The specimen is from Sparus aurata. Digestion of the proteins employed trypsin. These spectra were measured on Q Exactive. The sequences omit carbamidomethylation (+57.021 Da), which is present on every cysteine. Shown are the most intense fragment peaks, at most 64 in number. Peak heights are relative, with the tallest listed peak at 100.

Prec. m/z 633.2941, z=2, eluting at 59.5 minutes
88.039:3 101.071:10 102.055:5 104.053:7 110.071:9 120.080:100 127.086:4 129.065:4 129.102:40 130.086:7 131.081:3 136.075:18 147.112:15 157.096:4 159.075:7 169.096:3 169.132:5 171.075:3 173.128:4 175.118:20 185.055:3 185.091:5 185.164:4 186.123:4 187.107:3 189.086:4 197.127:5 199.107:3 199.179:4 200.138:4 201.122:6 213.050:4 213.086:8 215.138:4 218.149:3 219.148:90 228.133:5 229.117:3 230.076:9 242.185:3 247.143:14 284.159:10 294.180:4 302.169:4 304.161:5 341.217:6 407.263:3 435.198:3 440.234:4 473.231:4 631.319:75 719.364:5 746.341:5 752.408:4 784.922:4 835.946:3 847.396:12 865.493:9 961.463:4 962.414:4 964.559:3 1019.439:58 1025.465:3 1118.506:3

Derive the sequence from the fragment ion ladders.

Taking the precursor at m/z 633.2941 with its charge of 2+, we get a neutral mass of 1264.574 Da.

Reading from the C-terminal end, the y series starts at water plus a proton (19.018):
y1 175.118: +156.100 = R
y3 435.198: +260.080 = a gap, perhaps E + M
y5 631.319: +196.121 = a gap, perhaps P + V
y6 746.341: +115.022 = D
y7 847.396: +101.055 = T
y9 1019.439: +172.043 = a gap, perhaps D + G
y10 1118.506: +99.067 = V
What is left from the last y ion to MH+: 147.07 = F

b series, read from the N-terminus, beginning at a proton (1.007):
b2 247.143: +246.136 = a gap, perhaps F + V
b3 304.161: +57.018 = G
b ion 962.414: +658.253 = a gap (residues unknown)
Step from the final b ion to the whole peptide (MH+ - H2O): 285.16 = a gap, perhaps E + R, or V + W

The complement of y 847.396 lies 115.03 from b 304.161: D
The complement of y 435.198 lies 131.02 from b 962.414: M
The complement of y 175.118 lies 129.06 from b 962.414: E

What the steps support is FVGDTD[196.121]MER; they leave the rest open.

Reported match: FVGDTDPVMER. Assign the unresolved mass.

196.121 = PV (calculated 196.121)
Peptide mass: 1264.576 Da (calculated).

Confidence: 99%
Peak annotations:
y1: 175.118
y3: 435.198
y5: 631.319
y6: 746.341
y7: 847.396
y9: 1019.439
y10: 1118.506
b2: 247.143
b3: 304.161
b9: 962.414
a2: 219.148
internal VG-CO: 129.102
internal VG: 157.096
internal PV-CO: 169.132
internal DP-CO: 185.091
internal PV: 197.127
internal DP: 213.086
imm D: 88.039
imm E: 102.055
imm M: 104.053
imm F: 120.080